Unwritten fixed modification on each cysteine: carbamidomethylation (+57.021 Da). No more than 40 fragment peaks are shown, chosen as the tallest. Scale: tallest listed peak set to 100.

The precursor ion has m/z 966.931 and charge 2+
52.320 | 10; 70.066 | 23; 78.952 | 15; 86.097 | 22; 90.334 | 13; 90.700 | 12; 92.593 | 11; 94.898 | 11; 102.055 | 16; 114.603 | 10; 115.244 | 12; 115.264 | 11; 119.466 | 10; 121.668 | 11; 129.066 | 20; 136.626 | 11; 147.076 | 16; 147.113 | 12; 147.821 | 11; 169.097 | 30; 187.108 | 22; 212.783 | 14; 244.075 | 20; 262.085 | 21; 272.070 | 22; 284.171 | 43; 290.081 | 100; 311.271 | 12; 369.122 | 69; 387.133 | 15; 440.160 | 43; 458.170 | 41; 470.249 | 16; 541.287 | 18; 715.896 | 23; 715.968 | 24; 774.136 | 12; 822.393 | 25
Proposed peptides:
- ECPAPTCGAGIFMAWHK (confidence 90%)
Mods: only the fixed ones | Chemical formula: C85H125N23O23S3 | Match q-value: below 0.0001 | Taxon: Cryptococcus neoformans | Residues whose order the peaks leave open: E1-C2, P5-M13
Peak labels: 70.066 (imm(P)), 86.097 (imm(L/I)), 102.055 (a1), 129.066 (int GA), 147.113 (y1), 169.097 (int PA), 262.085 (a2), 272.070 (b2-18), 284.171 (y2), 290.081 (b2), 369.122 (b3-18), 387.133 (b3), 440.160 (b4-18), 458.170 (b4), 470.249 (y3), 541.287 (y4), 822.393 (y15^2+)

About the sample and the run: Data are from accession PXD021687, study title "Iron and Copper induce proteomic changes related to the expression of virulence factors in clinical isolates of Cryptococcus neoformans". Organism of origin: Cryptococcus neoformans VNI. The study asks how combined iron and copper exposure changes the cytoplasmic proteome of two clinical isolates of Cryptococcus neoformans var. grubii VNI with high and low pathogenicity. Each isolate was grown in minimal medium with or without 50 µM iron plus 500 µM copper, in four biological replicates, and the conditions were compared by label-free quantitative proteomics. Experimental condition: strain: clinical isolate 2807 (VNI); material: cytoplasmic protein extract of yeast cells; medium: minimal medium. Peptides were generated by digestion with trypsin. Data acquired on Q Exactive HF.